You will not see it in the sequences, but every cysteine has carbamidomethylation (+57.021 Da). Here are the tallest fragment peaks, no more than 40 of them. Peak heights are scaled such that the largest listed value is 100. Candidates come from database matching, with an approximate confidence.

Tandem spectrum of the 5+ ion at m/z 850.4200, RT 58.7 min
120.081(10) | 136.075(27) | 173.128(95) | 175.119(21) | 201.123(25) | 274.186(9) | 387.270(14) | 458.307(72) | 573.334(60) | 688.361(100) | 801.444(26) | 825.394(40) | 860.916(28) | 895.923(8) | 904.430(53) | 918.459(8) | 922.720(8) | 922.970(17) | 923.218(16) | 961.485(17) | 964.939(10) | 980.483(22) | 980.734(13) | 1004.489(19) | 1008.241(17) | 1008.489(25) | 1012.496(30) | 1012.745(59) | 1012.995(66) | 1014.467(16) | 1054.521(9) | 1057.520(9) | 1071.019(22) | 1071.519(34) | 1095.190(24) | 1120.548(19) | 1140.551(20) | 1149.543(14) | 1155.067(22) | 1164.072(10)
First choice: SLEDDIRSDTSFMFQRVLVSLSAGGRDEGNYLDDALVR with an M+1 precursor
Confidence in the match: 90%
Theoretical neutral mass: 4246.0601 Da
Explained intensity: 70%
Protein: Annexin A4 (ANXA4, P09525)
Protein positions: 135-172
Species: Homo sapiens
Observed mass: 4247.064 Da (M+1 peak)
Identified fragments:
| m/z | ion |
|---|---|
| 120.081 | Imm-F |
| 136.075 | Imm-Y |
| 173.128 | a2 |
| 175.119 | y1 |
| 201.123 | b2 |
| 274.186 | y2 |
| 387.270 | y3 |
| 458.307 | y4 |
| 573.334 | y5 |
| 688.361 | y6 |
| 801.444 | y7 |
| 825.394 | y15²⁺ |
| 860.916 | y16²⁺ |
| 895.923 | y17-NH3²⁺ |
| 904.430 | y17²⁺ |
| 964.939 | b16²⁺ |
| 1004.489 | y19²⁺ |
| 1014.467 | b17²⁺ |
| 1071.019 | b18²⁺ |
| 1071.519 | b18²⁺ M+1 |
| 1095.190 | b30³⁺ |
| 1120.548 | b19²⁺ |
| 1149.543 | b31³⁺ |
| 1155.067 | b20-H2O²⁺ |
| 1164.072 | b20²⁺ |

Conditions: The sample derives from Homo sapiens. For digestion, trypsin was used. Frag. method: HCD.